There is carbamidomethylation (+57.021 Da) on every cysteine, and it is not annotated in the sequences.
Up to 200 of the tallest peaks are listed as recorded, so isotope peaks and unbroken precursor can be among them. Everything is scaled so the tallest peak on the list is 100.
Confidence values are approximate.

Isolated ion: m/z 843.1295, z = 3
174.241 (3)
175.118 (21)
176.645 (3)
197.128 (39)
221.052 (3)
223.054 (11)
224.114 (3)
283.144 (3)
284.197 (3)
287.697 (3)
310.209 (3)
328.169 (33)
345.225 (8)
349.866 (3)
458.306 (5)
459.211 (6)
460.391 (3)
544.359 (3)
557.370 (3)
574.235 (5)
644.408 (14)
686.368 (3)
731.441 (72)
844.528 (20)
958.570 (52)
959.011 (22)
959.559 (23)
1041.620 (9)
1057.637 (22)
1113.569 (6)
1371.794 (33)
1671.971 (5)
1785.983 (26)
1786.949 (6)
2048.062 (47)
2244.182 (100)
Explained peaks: 175.12 y1; 197.13 int PV; 284.20 b3; 328.17 int PVM; 345.23 y3; 458.31 y4; 459.21 int PVMM; 574.24 int PVMMN[+0.9840]; 644.41 y6; 731.44 y7; 958.57 y9; 959.01 y19++; 1057.64 y10; 1371.79 y14; 1785.98 y18; 2048.06 y20; 2244.18 y22
Call: AVIPVMMN[+0.9840]GNKGGSIVNISSVLGIR
Match probability: 85%
Close rivals: AVIPVMMNGN[+0.9840]KGGSIVNISSVLGIR (confidence 15%)
Formula: C109H191N31O33S2 | Monoisotopic mass: 2526.3662 Da | Precursor error: +0.2 ppm | Matched intensity: 81% | From protein: 3-oxoacyl-(Acyl-carrier-protein) reductase (fabG, A0A060HK75) | Protein positions: 124-148 | Taxon: Nitrososphaera viennensis | Order taken from the database: A1-I3, P4-V5, N8-K11, G12-I15, N17-I18, S20-V21, G23-I24

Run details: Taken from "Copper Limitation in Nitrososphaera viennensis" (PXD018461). Species sampled: Nitrososphaera viennensis EN76. Recorded for this sample: strain: EN76; material: cells; treatment: copper limitation (TETA chelator); time: 13 days; extract: TRIzol protein extract. The protein sample was treated with trypsin for digestion. Data were collected on Q Exactive Plus. The peak lists were processed by MaxQuant, which moves fragments of known charge to their 1+ m/z.